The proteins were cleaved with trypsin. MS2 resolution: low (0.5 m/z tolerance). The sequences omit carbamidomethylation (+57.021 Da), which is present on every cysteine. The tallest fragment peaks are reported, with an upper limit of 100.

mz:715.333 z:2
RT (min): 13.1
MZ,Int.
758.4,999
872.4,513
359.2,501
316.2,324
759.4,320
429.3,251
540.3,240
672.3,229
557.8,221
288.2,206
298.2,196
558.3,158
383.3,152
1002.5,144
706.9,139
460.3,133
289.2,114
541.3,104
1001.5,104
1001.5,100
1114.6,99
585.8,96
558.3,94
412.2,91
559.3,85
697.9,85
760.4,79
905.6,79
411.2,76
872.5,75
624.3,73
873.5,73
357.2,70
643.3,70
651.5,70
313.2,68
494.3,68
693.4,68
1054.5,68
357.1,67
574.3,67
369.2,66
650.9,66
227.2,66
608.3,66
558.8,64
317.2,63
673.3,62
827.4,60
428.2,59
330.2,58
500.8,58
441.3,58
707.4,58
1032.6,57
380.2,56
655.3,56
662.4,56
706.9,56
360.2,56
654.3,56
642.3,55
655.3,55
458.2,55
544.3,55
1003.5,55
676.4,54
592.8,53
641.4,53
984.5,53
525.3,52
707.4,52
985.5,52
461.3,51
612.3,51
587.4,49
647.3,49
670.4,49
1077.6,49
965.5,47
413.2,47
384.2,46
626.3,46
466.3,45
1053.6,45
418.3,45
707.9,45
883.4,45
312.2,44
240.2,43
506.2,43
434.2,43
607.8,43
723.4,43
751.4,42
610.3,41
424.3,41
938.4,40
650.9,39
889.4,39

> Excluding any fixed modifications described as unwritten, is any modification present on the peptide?
None to report.

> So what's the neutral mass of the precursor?
The calculation (m/z − 1.00728) × 2 returns 1428.651 Da.

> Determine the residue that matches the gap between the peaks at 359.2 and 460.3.
The match is threonine (T): gap 101.1, residue mass 101.0.

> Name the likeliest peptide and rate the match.
EWLENPSNTPDK
Est. probability: 99%

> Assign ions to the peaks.
288.2 a2+, 298.2 b2-H2O+, 316.2 b2+, 359.2 y3+, 360.2 y3+ isotope, 411.2 b3-H2O+, 412.2 b3-NH3+, 429.3 b3+, 460.3 y4+, 461.3 y4+ isotope, 540.3 b4-H2O+, 541.3 b4-H2O+ isotope, 557.8 y10++, 558.3 b4+, 574.3 y5+, 643.3 y6-H2O+, 654.3 b5-H2O+, 655.3 b5-NH3+, 672.3 b5+, 673.3 b5+ isotope, 751.4 b6-H2O+, 758.4 y7+, 759.4 y7+ isotope, 872.4 y8+, 984.5 y9-NH3+, 1001.5 y9+, 1053.6 b9-H2O+, 1054.5 b9-NH3+, 1114.6 y10+

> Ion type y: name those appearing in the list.
y3, y4, y5, y7, y8, y9 and y10.